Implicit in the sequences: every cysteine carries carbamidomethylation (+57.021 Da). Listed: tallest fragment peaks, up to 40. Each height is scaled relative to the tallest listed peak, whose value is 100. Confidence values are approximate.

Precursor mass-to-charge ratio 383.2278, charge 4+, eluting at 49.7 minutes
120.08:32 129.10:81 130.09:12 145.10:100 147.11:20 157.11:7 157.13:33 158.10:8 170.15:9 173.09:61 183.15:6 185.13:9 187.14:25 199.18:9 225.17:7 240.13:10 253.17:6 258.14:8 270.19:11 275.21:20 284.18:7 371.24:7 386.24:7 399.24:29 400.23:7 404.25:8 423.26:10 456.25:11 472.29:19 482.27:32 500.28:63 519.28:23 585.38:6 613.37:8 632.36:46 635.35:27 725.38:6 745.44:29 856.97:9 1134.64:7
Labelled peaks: y1-H2O at 129.10 | y1-NH3 at 130.09 | y1 at 147.11 | b2-NH3 at 253.17 | b2 at 270.19 | y2 at 275.21 | a3 at 371.24 | y3-H2O at 386.24 | b3 at 399.24 | y7-NH3^2 at 400.23 | y3 at 404.25 | a4 at 472.29 | b4-H2O at 482.27 | b4 at 500.28 | y4 at 519.28 | b5 at 613.37 | y5 at 632.36 | y6 at 745.44
Candidate: RIETITALLDEKK, probability 99%
Modifications: none; Chemical formula: C67H120N18O22; Error: -0.2 ppm; Matched intensity: 51%; Bonds covered: 10 of 12; Protein match: Ribosomal silencing factor RsfS (rsfS, A0AAW8XEF1)

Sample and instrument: Proteins were subjected to digestion with trypsin.